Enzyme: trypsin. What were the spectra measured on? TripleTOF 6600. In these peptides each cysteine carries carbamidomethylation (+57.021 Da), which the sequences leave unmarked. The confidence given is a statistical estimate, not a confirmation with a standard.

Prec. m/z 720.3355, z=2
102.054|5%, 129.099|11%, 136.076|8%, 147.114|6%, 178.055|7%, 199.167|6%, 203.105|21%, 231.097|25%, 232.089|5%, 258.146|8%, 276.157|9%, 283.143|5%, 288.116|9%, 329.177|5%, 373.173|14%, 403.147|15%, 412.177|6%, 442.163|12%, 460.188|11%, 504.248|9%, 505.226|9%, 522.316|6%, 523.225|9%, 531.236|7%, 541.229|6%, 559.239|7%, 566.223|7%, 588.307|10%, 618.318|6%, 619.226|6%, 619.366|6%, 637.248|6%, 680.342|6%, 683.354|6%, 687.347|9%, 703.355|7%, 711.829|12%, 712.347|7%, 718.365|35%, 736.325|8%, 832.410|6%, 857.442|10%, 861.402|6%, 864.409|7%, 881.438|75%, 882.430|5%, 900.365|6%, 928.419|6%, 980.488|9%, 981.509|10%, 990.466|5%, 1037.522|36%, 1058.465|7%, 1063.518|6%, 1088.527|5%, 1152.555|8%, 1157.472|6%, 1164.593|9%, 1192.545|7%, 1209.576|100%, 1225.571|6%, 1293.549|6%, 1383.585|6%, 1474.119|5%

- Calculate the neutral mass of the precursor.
  Taking the proton mass 1.00728 off the m/z and then multiplying by 2 gives 1438.656 Da.

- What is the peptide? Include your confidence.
  TEGDGVYTLNNEK, probability 99%

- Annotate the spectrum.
  y1 147.114 | y2 276.157 | y4 504.248 | y6 718.365 | y7 881.438 | y8 980.488 | y9 1037.522 | y10 1152.555 | y11 1209.576 | b2 231.097 | b3 288.116 | b4 403.147 | b6 559.239 | b12 1293.549 | y2-H2O 258.146 | y3-NH3 373.173 | y7-NH3 864.409 | y11-NH3 1192.545 | b5-H2O 442.163 | b6-H2O 541.229 | a2 203.105 | precursor-NH3++ 711.829 | imm. E 102.054 | imm. Y 136.076